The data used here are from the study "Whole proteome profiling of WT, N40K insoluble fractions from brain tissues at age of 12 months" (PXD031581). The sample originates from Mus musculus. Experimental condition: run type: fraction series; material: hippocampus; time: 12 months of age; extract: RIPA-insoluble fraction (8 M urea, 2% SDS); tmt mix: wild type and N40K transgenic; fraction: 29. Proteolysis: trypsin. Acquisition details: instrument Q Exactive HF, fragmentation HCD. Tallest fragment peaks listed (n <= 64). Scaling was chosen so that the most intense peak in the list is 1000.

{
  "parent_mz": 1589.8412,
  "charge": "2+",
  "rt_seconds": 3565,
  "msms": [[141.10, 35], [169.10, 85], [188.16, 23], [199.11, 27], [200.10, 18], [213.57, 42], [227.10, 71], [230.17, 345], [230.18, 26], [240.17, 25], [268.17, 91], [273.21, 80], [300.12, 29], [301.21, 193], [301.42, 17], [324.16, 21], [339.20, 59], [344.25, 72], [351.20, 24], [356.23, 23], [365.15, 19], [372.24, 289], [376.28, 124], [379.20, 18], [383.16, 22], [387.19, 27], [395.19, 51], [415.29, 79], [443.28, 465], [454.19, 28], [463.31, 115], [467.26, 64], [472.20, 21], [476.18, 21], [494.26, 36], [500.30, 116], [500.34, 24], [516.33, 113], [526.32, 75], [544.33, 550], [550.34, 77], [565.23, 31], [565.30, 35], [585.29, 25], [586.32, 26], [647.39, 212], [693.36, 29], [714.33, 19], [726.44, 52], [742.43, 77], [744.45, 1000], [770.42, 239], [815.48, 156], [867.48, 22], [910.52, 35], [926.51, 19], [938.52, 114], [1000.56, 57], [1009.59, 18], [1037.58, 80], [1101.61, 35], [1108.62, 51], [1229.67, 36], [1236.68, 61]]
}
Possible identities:
  [+229.1629]-AAATPEPAVAQPDSTALEGATGQAPPSSK[+229.1629] - 0.99
Elemental formula: C131[13C]8H226N34[15N]2O48
Calculated mass: 3177.6559 Da
Precursor mass error: +3.7 ppm
Order taken from the database: P5-E6, P12-E18, G19-A20, G22-Q23
Peak annotations:
376.28: y1
463.31: y2
550.34: y3
647.39: y4
744.45: y5
815.48: y6
1000.56: y8
1101.61: y9
1229.67: y11
301.21: b1
372.24: b2
443.28: b3
544.33: b4
770.42: b6
867.48: b7
938.52: b8
1037.58: b9
1108.62: b10
1236.68: b11
726.44: y5-H2O
926.51: y7-NH3
526.32: b4-H2O
273.21: a1
344.25: a2
415.29: a3
516.33: a4
742.43: a6
910.52: a8
1009.59: a9
141.10: internal-PA-CO
169.10: internal-PA
199.11: internal-TP
200.10: internal-AQ
227.10: internal-PE
268.17: internal-PAV
300.12: internal-PDS
324.16: internal-PEP
339.20: internal-PAVA
395.19: internal-PEPA
467.26: internal-PAVAQ
472.20: internal-PDSTA
494.26: internal-PEPAV
565.30: internal-PEPAVA
585.29: internal-PDSTAL
230.17: intact tag